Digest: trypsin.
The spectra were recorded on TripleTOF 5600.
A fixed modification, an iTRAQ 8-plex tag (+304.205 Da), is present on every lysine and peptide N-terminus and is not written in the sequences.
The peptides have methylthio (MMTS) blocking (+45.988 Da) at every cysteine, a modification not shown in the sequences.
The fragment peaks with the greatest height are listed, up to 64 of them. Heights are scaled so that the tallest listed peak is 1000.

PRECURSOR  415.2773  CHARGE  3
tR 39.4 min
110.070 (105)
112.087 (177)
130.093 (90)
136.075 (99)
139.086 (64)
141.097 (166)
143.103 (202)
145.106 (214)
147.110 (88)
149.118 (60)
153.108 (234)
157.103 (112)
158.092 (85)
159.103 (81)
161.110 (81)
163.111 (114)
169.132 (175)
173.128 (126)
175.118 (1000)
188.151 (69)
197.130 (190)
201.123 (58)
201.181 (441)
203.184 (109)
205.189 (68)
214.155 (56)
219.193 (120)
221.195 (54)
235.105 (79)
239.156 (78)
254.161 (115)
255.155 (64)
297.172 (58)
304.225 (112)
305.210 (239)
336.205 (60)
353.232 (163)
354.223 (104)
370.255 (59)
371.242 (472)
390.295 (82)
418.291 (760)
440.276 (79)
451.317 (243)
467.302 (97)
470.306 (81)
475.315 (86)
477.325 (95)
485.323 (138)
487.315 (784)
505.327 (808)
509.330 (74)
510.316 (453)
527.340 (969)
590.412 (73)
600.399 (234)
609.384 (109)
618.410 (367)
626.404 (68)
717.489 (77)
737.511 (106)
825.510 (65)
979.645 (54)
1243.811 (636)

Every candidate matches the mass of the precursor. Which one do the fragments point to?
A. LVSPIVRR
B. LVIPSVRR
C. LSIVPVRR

Candidate C, LSIVPVRR. Tally of matched b and y ions: 2 for A, 2 for B and 8 for C.

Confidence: 99%
Explained peaks:
  175.118 y1
  527.340 y4
  626.404 y5
  370.255 y6(2+)
  418.291 b1
  505.327 b2
  618.410 b3
  717.489 b4
  158.092 y1-17
  509.330 y4-18
  510.316 y4-17
  609.384 y5-17
  487.315 b2-18
  600.399 b3-18
  390.295 a1
  477.325 a2
  590.412 a3
  1243.811 precursor
  169.132 internal VP-28
  173.128 internal SI-28
  197.130 internal VP
  201.123 internal SI
  112.087 Imm-R-17
  305.210 cleaved tag